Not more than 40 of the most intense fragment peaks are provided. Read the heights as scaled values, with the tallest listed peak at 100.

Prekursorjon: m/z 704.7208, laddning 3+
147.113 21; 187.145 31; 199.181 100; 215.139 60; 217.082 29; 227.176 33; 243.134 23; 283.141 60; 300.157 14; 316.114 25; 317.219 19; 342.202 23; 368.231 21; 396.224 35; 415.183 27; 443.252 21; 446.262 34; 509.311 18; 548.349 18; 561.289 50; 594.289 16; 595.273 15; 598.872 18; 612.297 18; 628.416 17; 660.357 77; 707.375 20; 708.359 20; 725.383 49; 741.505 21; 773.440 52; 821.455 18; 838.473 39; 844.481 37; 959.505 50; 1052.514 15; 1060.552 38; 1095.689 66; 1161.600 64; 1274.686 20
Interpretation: LIDTPANILTTDALVDEAVK
How sure: 99%
Mods: none
Mass error: +2.1 ppm
Backbone bonds with an ion: 15 of 19
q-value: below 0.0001
Measured neutral mass: 2111.141 Da
Peak labels: a2 (199.181), y6 (660.357), y11 (1161.600), internal LT (215.139), internal PAN (283.141), y7 (773.440), y5 (561.289), y9 (959.505), b7 (725.383), b8 (838.473), y10 (1060.552), y8 (844.481), internal PANI (396.224), y4 (446.262), b2 (227.176), internal LT-CO (187.145), internal DT (217.082), internal VDEA (415.183), internal DEA (316.114), b3 (342.202), y1 (147.113), b4 (443.252), y12 (1274.686), b7-H2O (707.375), b7-NH3 (708.359), y3 (317.219), internal PANIL (509.311), internal DAL (300.157)

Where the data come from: The runs appear to be proteomic (1 µg total) injections of what may be sand samples, possibly extracted with acetic acid. They fall into two groups (e1 and e2) with three runs each. The protein sample was treated with trypsin for digestion. MS2 fragmentation method: HCD.